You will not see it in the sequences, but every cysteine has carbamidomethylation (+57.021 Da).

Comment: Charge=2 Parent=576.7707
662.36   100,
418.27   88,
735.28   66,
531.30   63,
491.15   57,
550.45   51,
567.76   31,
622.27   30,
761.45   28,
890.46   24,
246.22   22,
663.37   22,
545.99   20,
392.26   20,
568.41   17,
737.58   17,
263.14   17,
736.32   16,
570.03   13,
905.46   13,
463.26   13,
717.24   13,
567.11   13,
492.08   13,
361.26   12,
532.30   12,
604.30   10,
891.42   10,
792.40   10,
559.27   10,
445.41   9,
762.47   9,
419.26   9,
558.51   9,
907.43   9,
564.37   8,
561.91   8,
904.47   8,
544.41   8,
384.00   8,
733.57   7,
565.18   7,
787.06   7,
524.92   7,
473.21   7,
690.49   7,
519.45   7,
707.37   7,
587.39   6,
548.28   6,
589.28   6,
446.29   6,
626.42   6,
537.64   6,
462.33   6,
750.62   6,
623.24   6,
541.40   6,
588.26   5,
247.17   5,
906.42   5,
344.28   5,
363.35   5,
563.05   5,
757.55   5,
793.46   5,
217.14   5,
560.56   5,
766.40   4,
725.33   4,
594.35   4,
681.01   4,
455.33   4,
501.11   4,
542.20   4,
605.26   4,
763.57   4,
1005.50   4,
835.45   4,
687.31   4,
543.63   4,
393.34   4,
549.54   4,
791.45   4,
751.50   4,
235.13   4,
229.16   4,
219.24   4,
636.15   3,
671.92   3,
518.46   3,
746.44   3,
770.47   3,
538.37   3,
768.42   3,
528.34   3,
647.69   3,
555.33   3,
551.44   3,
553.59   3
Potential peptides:
1. FDEVMIGDAR	99%
Calculated mass: 1151.5281 Da
Cleavages seen: 8 of 9
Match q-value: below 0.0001
Neutral mass: 1151.527 Da
Residues the ladder does not order: A9-R10
Peak identities: 246.22: y2 | 361.26: y3 | 418.27: y4 | 531.30: y5 | 662.36: y6 | 761.45: y7 | 890.46: y8 | 1005.50: y9 | 263.14: b2 | 392.26: b3 | 491.15: b4 | 622.27: b5 | 735.28: b6 | 792.40: b7 | 907.43: b8 | 229.16: y2-17 | 473.21: b4-18 | 604.30: b5-18 | 235.13: a2 | 463.26: a4 | 707.37: a6 | 567.76: p-18^2+ | 393.34: b3 iso1 | 419.26: y4 iso1 | 492.08: b4 iso1 | 532.30: y5 iso1 | 605.26: b5-18 iso1 | 623.24: b5 iso1 | 663.37: y6 iso1 | 736.32: b6 iso1 | 762.47: y7 iso1 | 793.46: b7 iso1 | 891.42: y8 iso1

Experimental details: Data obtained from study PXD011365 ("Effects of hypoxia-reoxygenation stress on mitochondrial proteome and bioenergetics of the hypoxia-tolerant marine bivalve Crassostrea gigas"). Organism(s): Magallana gigas. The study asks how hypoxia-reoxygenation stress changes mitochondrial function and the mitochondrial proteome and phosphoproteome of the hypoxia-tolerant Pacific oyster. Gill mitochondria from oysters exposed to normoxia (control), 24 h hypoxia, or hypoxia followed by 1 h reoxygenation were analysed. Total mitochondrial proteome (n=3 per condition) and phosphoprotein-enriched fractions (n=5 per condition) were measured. Conditions of this sample: material: gill mitochondria; extract: phosphoprotein-enriched mitochondrial proteins. The proteins underwent trypsin digestion. Fragment tolerance: 0.5 m/z.